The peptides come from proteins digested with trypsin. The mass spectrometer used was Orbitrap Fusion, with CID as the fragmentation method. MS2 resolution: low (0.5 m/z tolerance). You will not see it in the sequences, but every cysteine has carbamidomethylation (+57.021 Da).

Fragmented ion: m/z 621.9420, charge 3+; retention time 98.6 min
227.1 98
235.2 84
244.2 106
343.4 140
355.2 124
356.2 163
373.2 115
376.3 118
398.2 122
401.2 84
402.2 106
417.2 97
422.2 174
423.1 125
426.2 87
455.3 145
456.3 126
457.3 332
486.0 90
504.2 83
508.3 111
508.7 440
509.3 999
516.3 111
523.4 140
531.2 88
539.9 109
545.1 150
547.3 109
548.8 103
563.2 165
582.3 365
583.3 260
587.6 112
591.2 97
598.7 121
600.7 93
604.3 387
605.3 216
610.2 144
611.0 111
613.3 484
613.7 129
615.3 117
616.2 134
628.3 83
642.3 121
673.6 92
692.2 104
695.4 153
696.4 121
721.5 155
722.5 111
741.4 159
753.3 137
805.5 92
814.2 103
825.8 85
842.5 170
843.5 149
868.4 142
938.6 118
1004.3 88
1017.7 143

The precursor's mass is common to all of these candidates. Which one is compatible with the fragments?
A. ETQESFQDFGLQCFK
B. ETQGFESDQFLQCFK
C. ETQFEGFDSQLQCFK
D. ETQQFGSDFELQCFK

The peptide is ETQGFESDQFLQCFK (B).

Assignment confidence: 0.99
Peak identities: [(398.2, "b4-18"), (486.0, "y7^2"), (545.1, "b5-18"), (563.2, "b5"), (582.3, "y4"), (616.2, "precursor-18^3"), (692.2, "b6"), (695.4, "y5"), (753.3, "y12^2"), (842.5, "y6")]